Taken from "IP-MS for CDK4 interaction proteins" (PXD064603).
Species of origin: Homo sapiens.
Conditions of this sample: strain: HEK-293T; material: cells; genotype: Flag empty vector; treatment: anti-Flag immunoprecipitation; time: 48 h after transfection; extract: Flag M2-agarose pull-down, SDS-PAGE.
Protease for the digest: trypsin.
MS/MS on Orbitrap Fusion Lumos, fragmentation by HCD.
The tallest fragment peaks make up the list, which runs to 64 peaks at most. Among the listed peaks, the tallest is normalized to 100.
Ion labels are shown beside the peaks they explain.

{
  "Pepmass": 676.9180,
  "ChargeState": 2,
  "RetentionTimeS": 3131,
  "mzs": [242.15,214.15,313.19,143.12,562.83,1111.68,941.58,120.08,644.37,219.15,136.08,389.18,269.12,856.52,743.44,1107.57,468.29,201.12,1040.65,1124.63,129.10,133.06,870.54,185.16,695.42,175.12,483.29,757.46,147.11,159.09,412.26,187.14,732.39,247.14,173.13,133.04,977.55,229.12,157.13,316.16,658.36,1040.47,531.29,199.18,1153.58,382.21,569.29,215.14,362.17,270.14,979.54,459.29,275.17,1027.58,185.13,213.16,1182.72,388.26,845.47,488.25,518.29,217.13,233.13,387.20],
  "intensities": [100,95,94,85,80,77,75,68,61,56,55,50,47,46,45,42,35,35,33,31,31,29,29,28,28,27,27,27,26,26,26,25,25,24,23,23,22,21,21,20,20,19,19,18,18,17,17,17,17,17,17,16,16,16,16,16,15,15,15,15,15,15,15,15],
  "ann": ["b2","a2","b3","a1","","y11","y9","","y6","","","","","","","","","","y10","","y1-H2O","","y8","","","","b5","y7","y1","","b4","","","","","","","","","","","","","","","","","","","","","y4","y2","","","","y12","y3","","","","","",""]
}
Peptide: [+57.0215]-LAAVALINAAIQK (80%) or none of these (20%)
Measured neutral mass: 1351.821 Da